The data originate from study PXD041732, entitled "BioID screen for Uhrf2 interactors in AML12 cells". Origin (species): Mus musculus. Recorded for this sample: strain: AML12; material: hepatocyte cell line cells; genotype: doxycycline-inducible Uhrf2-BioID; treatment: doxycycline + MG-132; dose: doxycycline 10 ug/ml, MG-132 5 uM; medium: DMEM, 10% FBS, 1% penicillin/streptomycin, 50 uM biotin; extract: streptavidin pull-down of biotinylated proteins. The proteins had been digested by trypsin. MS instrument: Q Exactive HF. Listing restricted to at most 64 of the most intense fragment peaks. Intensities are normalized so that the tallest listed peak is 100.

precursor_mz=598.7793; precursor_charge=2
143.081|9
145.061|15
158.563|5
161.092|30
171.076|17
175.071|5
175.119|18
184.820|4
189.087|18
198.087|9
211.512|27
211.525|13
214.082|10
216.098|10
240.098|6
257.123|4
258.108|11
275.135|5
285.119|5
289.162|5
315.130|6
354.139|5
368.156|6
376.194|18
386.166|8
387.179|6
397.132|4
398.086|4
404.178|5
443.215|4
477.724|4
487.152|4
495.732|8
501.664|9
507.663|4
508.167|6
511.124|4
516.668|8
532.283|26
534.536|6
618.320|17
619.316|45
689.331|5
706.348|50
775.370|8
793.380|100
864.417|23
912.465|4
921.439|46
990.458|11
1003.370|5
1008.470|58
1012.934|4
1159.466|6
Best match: TSSGASSSGVSNR (0.99)
Theoretical neutral mass: 1195.5429 Da
Precursor mass error: +1.0 ppm
Observed mass: 1195.544 Da
Order not fixed by the main ion series: T1-S2, G9-V10
Fragment annotation:
175.119  y1
289.162  y2
376.194  y3
532.283  y5
619.316  y6
706.348  y7
793.380  y8
864.417  y9
921.439  y10
1008.470  y11
189.087  b2
404.178  b5
775.370  y8-H2O
990.458  y11-H2O
495.732  y11-H2O^2
171.076  b2-H2O
258.108  b3-H2O
315.130  b4-H2O
386.166  b5-H2O
161.092  a2
145.061  internal SG
175.071  internal SS
198.087  internal SGA-H2O
216.098  internal SGA